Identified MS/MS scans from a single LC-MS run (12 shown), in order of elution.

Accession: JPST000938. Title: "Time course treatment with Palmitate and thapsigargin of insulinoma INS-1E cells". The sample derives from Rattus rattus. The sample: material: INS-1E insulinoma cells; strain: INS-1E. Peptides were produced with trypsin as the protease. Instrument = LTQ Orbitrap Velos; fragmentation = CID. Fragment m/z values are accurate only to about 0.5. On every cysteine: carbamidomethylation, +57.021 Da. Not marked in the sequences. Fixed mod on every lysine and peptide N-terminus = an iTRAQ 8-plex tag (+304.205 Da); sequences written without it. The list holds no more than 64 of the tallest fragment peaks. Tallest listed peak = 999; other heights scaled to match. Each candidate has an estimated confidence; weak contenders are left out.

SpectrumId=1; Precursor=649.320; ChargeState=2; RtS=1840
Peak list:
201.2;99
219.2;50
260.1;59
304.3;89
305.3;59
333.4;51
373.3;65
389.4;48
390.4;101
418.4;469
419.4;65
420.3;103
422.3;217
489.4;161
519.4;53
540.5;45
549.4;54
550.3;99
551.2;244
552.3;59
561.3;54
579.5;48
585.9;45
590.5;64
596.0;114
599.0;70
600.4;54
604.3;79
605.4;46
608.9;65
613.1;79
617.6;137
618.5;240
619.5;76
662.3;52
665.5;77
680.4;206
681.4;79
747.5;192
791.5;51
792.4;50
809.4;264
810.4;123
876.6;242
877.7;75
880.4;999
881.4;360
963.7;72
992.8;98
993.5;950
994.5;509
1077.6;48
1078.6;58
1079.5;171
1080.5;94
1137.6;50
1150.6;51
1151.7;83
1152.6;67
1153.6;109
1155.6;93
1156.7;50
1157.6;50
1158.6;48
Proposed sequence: LAEEESCR [0.99]
Formula: C45[13C]7H88N15[15N]O20S
Precursor neutral mass: 1296.625 Da
Annotated peaks: 880.4 [y7]; 418.4 [b1]; 881.4 [y7 iso1]; 809.4 [y6]; 551.2 [y4]; 876.6 [b5]; 618.5 [b3]; 422.3 [y3]; 680.4 [y5]; 747.5 [b4]; 489.4 [b2]; 810.4 [y6 iso1]; 390.4 [a1]; 681.4 [y5 iso1]; 619.5 [b3 iso1]; 877.7 [b5 iso1]; 963.7 [b6]; 419.4 [b1 iso1]; 590.5 [a3]; 552.3 [y4 iso1]; 600.4 [b3-H2O]; 662.3 [y5-H2O]

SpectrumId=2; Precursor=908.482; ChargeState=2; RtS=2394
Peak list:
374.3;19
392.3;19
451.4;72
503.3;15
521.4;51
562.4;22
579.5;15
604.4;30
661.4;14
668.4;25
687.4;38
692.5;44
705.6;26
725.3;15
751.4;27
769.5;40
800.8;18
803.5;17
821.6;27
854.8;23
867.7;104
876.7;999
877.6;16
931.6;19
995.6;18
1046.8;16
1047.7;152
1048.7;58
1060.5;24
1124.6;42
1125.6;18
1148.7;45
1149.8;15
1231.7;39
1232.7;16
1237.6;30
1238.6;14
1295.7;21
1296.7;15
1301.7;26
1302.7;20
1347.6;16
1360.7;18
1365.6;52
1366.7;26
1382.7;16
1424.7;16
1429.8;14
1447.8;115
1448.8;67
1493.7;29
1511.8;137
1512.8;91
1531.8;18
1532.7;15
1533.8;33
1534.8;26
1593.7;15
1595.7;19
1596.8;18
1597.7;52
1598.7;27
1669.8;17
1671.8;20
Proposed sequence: SEM[+15.9949]TPEELQK [0.99]
Formula: C63[13C]14H130N18[15N]2O27S
Precursor neutral mass: 1814.949 Da
Annotated peaks: 1047.7 [y6]; 451.4 [y1]; 1048.7 [y6 iso1]; 1365.6 [b9]; 521.4 [b2]; 1148.7 [y7]; 692.5 [y3]; 1124.6 [b7]; 769.5 [b4]; 1237.6 [b8]; 751.4 [b4-H2O]; 821.6 [y4]; 1366.7 [b9 iso1]; 668.4 [b3]; 562.4 [y2-NH3]; 1295.7 [y8]; 392.3 [b1]; 995.6 [b6]; 1125.6 [b7 iso1]; 1149.8 [y7 iso1]; 579.5 [y2]; 1296.7 [y8 iso1]; 1238.6 [b8 iso1]

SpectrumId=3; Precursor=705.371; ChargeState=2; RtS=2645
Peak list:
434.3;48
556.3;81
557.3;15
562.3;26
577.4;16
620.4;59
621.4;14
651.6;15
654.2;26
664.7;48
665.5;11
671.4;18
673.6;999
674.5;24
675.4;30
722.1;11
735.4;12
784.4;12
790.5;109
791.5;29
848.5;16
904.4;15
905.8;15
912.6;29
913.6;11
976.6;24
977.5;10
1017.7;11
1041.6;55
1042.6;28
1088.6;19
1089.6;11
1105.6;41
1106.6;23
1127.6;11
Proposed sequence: EQIDNLAM[+15.9949]R [0.90]
Formula: C51[13C]7H100N17[15N]O20S
Precursor neutral mass: 1408.727 Da
Annotated peaks: 790.5 [b4]; 620.4 [y5]; 434.3 [b1]; 675.4 [b3]; 791.5 [b4 iso1]; 562.3 [b2]; 976.6 [y8]; 1088.6 [b7]; 621.4 [y5 iso1]; 1089.6 [b7 iso1]; 977.5 [y8 iso1]

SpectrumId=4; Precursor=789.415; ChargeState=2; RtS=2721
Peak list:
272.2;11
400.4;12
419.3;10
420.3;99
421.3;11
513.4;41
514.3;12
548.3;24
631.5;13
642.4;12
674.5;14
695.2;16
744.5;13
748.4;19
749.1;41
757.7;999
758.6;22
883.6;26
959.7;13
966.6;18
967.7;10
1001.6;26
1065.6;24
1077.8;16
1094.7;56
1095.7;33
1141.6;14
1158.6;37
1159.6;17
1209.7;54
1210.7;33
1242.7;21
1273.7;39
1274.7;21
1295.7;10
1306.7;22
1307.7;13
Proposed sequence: DQM[+15.9949]IQELQPR [0.90]
Formula: C59[13C]7H112N19[15N]O22S
Precursor neutral mass: 1576.815 Da
Annotated peaks: 420.3 [b1]; 513.4 [y4]; 1158.6 [y9]; 883.6 [y7]; 548.3 [b2]; 1065.6 [b6]; 1306.7 [b8]; 1159.6 [y9 iso1]; 1307.7 [b8 iso1]; 514.3 [y4 iso1]; 272.2 [y2]; 421.3 [b1 iso1]

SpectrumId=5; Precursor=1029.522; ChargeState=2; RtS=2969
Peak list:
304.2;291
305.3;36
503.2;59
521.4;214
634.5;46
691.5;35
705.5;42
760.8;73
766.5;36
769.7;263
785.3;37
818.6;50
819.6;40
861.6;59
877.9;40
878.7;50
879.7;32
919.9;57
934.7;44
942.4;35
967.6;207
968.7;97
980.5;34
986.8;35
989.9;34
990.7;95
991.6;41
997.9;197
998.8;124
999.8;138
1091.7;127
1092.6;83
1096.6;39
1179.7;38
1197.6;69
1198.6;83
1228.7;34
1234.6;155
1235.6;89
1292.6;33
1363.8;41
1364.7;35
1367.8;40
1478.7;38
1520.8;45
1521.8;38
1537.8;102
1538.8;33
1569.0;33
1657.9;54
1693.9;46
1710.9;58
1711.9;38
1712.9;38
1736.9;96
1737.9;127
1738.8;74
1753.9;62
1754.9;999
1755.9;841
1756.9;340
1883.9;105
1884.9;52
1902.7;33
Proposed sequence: TDIARTEYLSNADER [0.99]
Formula: C79[13C]7H140N25[15N]O32
Precursor neutral mass: 2057.029 Da
Annotated peaks: 1754.9 [b13]; 1755.9 [b13 iso1]; 304.2 [y2]; 769.7 [y13²⁺]; 521.4 [b2]; 967.6 [y8]; 1091.7 [b7]; 1737.9 [b13-NH3]; 1883.9 [b14]; 1537.8 [y13]; 968.7 [y8 iso1]; 1736.9 [b13-H2O]; 1092.6 [b7 iso1]; 1738.8 [b13-NH3 iso1]; 1197.6 [y10]; 503.2 [b2-H2O]; 861.6 [b5]; 1884.9 [b14 iso1]; 634.5 [b3]; 1520.8 [y13-NH3]; 934.7 [a6]; 705.5 [b4]; 1367.8 [b9]; 1096.6 [y9]; 1521.8 [y13-NH3 iso1]; 1179.7 [y10-H2O]; 691.5 [y6]; 1538.8 [y13 iso1]; 1569.0 [b11]

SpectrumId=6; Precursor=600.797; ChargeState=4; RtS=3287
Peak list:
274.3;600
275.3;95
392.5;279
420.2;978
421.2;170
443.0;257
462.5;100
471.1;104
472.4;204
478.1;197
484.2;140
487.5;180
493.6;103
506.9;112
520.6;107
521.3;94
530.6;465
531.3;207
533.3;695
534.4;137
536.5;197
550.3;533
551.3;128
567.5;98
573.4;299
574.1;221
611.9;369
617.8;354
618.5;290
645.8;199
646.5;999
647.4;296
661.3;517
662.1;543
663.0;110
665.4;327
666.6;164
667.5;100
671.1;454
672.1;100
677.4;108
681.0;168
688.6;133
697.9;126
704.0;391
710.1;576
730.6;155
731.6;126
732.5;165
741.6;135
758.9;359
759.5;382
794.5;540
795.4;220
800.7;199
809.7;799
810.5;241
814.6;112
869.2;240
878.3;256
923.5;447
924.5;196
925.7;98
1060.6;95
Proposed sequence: DLIHTGVANDHEEDFEVR [0.99]
Formula: C96[13C]7H158N29[15N]O36
Precursor neutral mass: 2399.159 Da
Annotated peaks: 646.5 [b3]; 420.2 [b1]; 809.7 [y14²⁺]; 533.3 [b2]; 274.3 [y2]; 710.1 [b16³⁺]; 794.5 [y6]; 550.3 [y4]; 661.3 [y17³⁺]; 671.1 [b10²⁺]; 923.5 [y7]; 758.9 [y13²⁺]; 617.8 [b14³⁺]; 665.4 [y5]; 647.4 [b3 iso1]; 618.5 [a3]; 392.5 [b4²⁺]; 443.0 [b5²⁺]; 795.4 [y6 iso1]; 924.5 [y7 iso1]; 421.2 [b1 iso1]; 681.0 [y11²⁺]; 666.6 [y5 iso1]; 730.6 [y12²⁺ or b11-H2O²⁺]; 534.4 [b2 iso1]; 551.3 [y4 iso1]; 462.5 [y7²⁺ or b6-H2O²⁺]; 1060.6 [y8]

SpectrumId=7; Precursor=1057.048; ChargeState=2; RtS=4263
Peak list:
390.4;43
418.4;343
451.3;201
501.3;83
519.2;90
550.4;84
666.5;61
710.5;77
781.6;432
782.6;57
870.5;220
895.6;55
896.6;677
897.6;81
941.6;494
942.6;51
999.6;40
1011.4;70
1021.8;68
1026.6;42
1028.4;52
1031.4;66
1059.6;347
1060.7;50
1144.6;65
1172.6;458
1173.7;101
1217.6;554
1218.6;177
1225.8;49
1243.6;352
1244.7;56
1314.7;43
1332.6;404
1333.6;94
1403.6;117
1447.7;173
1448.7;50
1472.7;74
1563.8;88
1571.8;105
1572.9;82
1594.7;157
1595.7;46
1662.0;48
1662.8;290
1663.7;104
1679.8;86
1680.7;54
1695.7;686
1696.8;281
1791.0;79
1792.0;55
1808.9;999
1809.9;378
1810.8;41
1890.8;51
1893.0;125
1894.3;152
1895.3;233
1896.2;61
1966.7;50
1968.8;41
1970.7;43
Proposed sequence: ITFDDYIACCVK [0.99]
Formula: C80[13C]14H149N21[15N]2O27S2
Precursor neutral mass: 2112.081 Da
Annotated peaks: 1695.7 [y11]; 896.6 [b5]; 1217.6 [y7]; 941.6 [y5]; 1172.6 [b7]; 781.6 [b4]; 1332.6 [y8]; 1243.6 [b8]; 1059.6 [b6]; 418.4 [b1]; 1662.8 [b11]; 1696.8 [y11 iso1]; 870.5 [y4]; 451.3 [y1]; 1218.6 [y7 iso1]; 1447.7 [y9]; 1594.7 [y10]; 1403.6 [b9]; 1663.7 [b11 iso1]; 1173.7 [b7 iso1]; 1333.6 [y8 iso1]; 519.2 [b2]; 1563.8 [b10]; 550.4 [y2]; 501.3 [b2-H2O]; 897.6 [b5 iso1]; 710.5 [y3]; 1144.6 [a7]; 666.5 [b3]; 782.6 [b4 iso1]; 1244.7 [b8 iso1]; 942.6 [y5 iso1]; 1060.7 [b6 iso1]; 1448.7 [y9 iso1]; 1225.8 [b8-H2O]; 1595.7 [y10 iso1]; 1314.7 [y8-H2O]; 390.4 [a1]

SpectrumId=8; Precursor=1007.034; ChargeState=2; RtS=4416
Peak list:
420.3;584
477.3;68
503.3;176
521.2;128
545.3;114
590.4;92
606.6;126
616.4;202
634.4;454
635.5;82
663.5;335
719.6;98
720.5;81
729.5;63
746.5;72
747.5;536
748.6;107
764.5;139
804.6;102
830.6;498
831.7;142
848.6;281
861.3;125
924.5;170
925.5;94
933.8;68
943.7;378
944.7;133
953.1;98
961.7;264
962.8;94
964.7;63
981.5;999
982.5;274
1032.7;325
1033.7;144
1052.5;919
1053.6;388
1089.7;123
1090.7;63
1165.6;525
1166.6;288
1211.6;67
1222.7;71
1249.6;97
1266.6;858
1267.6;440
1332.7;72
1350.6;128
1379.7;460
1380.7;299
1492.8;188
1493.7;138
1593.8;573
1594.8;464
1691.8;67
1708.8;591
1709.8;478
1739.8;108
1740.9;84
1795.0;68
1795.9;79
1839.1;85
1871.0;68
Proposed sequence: DTLLTLAGCTPYEVR [0.99]
Formula: C81[13C]7H145N22[15N]O28S
Precursor neutral mass: 2012.053 Da
Annotated peaks: 981.5 [y8]; 1052.5 [y9]; 1266.6 [y11]; 420.3 [b1]; 1593.8 [y14]; 747.5 [b4]; 1165.6 [y10]; 830.6 [b5-H2O]; 1594.8 [y14 iso1]; 1379.7 [y12]; 634.4 [b3]; 1267.6 [y11 iso1]; 1053.6 [y9 iso1]; 943.7 [b6-H2O]; 663.5 [y5]; 1032.7 [b7]; 1380.7 [y12 iso1]; 1166.6 [y10 iso1]; 848.6 [b5]; 982.5 [y8 iso1]; 961.7 [b6]; 616.4 [b3-H2O]; 1492.8 [y13]; 503.3 [b2-H2O]; 924.5 [y7]; 1033.7 [b7 iso1]; 831.7 [b5-H2O iso1]; 764.5 [y6]; 1493.7 [y13 iso1]; 944.7 [b6-H2O iso1]; 521.2 [b2]; 606.6 [a3]; 1089.7 [b8]; 1739.8 [b13]; 748.6 [b4 iso1]; 719.6 [a4]; 1249.6 [y11-NH3 or b9]; 962.8 [b6 iso1]; 925.5 [y7 iso1]; 1839.1 [b14]; 1740.9 [b13 iso1]; 635.5 [b3 iso1]; 746.5 [y6-H2O]; 1332.7 [b10-H2O]; 933.8 [a6]; 729.5 [b4-H2O]; 964.7 [y8-NH3]; 1090.7 [b8 iso1]

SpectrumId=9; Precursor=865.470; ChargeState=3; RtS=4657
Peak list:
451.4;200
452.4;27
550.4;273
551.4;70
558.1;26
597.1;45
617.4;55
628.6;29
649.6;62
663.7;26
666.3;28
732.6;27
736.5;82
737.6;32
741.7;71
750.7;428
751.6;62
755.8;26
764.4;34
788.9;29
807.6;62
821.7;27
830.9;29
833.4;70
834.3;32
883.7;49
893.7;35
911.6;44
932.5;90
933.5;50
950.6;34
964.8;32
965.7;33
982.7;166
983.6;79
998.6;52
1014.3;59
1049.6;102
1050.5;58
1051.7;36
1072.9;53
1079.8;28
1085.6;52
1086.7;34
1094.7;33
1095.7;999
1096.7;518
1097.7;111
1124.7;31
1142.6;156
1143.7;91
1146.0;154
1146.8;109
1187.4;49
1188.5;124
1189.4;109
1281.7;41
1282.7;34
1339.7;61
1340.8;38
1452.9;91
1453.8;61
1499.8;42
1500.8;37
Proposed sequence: ELNSYAIPFLGSDM[+15.9949]SVVK [0.99]
Formula: C103[13C]14H188N26[15N]2O35S
Precursor neutral mass: 2593.388 Da
Annotated peaks: 1095.7 [b7]; 1096.7 [b7 iso1]; 750.7 [y11²⁺]; 550.4 [y2]; 451.4 [y1]; 982.7 [b6]; 1142.6 [y8]; 1143.7 [y8 iso1]; 1452.9 [b10]; 736.5 [y4]; 983.6 [b6 iso1]; 551.4 [y2 iso1]; 649.6 [y3]; 1339.7 [b9]; 1453.8 [b10 iso1]; 998.6 [y6]; 1085.6 [y7]; 883.7 [y5]; 911.6 [b5]; 1499.8 [y11]; 1340.8 [b9 iso1]; 1500.8 [y11 iso1]; 1086.7 [y7 iso1]; 737.6 [y4 iso1]; 1124.7 [y8-H2O]; 628.6 [y9²⁺]; 452.4 [y1 iso1]

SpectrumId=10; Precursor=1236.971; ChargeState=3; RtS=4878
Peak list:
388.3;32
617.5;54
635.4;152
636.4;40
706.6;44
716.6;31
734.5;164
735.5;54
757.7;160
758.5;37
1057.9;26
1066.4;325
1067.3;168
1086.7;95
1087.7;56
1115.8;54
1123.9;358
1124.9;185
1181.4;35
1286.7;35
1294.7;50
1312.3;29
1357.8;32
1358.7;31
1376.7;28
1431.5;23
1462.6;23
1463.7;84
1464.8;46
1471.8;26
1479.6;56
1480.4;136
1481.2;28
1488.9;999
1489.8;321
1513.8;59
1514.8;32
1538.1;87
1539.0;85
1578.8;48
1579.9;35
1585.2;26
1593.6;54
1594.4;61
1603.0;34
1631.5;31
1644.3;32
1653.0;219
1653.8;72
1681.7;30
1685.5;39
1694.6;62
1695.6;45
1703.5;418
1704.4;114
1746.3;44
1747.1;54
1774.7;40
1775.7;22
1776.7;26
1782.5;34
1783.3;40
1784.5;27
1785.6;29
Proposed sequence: TTQVPQYILDDFIQNDRAAECNIVVTQPR [0.90]
Formula: C154[13C]7H258N45[15N]O52S
Precursor neutral mass: 3707.891 Da
Annotated peaks: 1123.9 [y19²⁺]; 1066.4 [y18²⁺]; 734.5 [b4]; 757.7 [y13²⁺]; 635.4 [b3]; 1086.7 [y9]; 1538.1 [y26²⁺]; 1463.7 [b10]; 1513.8 [y13]; 1087.7 [y9 iso1]; 617.5 [b3-H2O]; 735.5 [b4 iso1]; 1578.8 [b11]; 1464.8 [b10 iso1]; 636.4 [b3 iso1]; 1579.9 [b11 iso1]; 1286.7 [y11]; 1181.4 [y20²⁺]; 1357.8 [y12]; 1514.8 [y13 iso1]; 1358.7 [y12 iso1]; 1312.3 [b20²⁺]

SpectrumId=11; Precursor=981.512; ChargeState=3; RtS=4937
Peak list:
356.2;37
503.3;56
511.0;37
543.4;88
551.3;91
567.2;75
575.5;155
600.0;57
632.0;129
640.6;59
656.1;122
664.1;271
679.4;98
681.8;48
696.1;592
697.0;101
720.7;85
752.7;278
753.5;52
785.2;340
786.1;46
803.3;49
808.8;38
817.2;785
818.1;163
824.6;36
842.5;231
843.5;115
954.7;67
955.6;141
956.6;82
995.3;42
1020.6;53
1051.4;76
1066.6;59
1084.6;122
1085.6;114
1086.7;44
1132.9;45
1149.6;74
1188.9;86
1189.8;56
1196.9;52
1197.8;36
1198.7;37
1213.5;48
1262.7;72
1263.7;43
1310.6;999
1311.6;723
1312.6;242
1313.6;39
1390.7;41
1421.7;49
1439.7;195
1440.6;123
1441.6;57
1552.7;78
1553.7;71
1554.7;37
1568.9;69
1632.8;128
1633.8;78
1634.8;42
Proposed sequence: M[+15.9949]DRALLELQLEPEELYQTFQR [0.99]
Formula: C123[13C]7H208N33[15N]O41S
Precursor neutral mass: 2941.514 Da
Annotated peaks: 1310.6 [y10]; 817.2 [b11²⁺]; 1311.6 [y10 iso1]; 696.1 [b9²⁺]; 752.7 [b10²⁺]; 842.5 [y6]; 1439.7 [y11]; 575.5 [b7²⁺]; 955.6 [y7]; 632.0 [b8²⁺]; 1632.8 [b11]; 1440.6 [y11 iso1]; 656.1 [y10²⁺]; 1084.6 [y8]; 843.5 [y6 iso1]; 679.4 [y5]; 551.3 [y4]; 1188.9 [y19²⁺]; 720.7 [y11²⁺]; 956.6 [y7 iso1]; 1552.7 [y12]; 1633.8 [b11 iso1]; 1051.4 [b15²⁺]; 567.2 [b2]; 1149.6 [b7]; 1262.7 [b8]; 1553.7 [y12 iso1]; 1020.6 [b6]; 1196.9 [b17²⁺]; 1421.7 [y11-H2O]; 1213.5 [y9]; 1263.7 [b8 iso1]; 1390.7 [b9]; 511.0 [b6²⁺]

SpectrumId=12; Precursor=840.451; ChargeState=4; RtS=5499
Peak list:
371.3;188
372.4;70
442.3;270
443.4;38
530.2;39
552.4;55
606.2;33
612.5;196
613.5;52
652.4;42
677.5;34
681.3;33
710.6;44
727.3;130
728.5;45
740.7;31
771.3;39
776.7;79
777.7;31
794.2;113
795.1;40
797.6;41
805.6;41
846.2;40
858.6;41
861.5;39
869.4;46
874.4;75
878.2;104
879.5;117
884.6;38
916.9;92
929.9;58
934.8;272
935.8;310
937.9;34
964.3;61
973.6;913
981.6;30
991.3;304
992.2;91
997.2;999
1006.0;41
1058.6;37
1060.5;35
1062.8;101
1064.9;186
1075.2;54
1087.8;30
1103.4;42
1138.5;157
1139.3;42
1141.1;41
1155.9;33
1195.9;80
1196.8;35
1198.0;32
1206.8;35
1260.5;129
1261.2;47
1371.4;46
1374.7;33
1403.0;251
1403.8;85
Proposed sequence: LLFDQAYQM[+15.9949]RPAIIFFDEIDGLAPVR [0.99]
Formula: C149[13C]7H240N37[15N]O42S
Precursor neutral mass: 3357.775 Da
Annotated peaks: 991.3 [b14²⁺]; 934.8 [b13²⁺]; 442.3 [y4]; 1403.0 [b21²⁺]; 612.5 [y6]; 371.3 [y3]; 1064.9 [b15²⁺]; 1138.5 [b16²⁺]; 727.3 [y7]; 1260.5 [b18²⁺]; 794.2 [b10²⁺ or y14-H2O²⁺]; 878.2 [b12²⁺ or y16-H2O²⁺]; 1195.9 [b17²⁺]; 613.5 [y6 iso1]; 728.5 [y7 iso1]; 443.4 [y4 iso1]